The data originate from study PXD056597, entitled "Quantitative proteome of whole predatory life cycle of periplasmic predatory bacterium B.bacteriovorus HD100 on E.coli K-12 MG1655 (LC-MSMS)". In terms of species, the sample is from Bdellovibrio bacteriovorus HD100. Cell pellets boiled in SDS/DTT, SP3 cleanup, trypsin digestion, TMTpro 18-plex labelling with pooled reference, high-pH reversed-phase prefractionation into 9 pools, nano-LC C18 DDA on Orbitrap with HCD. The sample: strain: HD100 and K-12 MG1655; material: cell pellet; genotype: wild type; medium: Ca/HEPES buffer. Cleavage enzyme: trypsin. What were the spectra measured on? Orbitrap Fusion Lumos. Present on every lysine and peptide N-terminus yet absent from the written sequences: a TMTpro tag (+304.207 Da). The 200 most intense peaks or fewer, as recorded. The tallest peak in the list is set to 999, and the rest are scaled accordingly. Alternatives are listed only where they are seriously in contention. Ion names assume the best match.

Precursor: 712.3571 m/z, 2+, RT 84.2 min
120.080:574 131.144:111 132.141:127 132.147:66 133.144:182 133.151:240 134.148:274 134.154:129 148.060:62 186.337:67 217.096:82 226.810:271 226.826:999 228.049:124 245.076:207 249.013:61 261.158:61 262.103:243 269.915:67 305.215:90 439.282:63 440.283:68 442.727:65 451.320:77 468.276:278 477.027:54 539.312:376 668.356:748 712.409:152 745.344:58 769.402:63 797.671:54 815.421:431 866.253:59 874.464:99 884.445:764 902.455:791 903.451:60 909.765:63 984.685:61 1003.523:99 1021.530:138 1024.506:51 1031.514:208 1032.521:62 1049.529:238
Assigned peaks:
mz,ion
120.080,imm F
131.144,tag reporter
132.141,tag reporter
132.147,tag reporter
133.144,tag reporter
133.151,tag reporter
134.148,tag reporter
134.154,tag reporter
148.060,y_1
245.076,y_2-NH3
261.158,int. FI
262.103,y_2
305.215,cleaved tag
440.283,a_1
468.276,b_1
539.312,b_2
668.356,b_3
815.421,b_4
874.464,a_5
884.445,b_5-H2O
902.455,b_5
903.451,b_5 M+1
1021.530,a_6
1031.514,b_6-H2O
1032.521,b_6-H2O M+1
1049.529,b_6
Top hit: YAEFSFINE
Probability correct: 99%
Theoretical neutral mass: 1422.6992 Da | Precursor mass error: +0.3 ppm | Protein's organism: Bdellovibrio bacteriovorus | Measured neutral mass: 1422.700 Da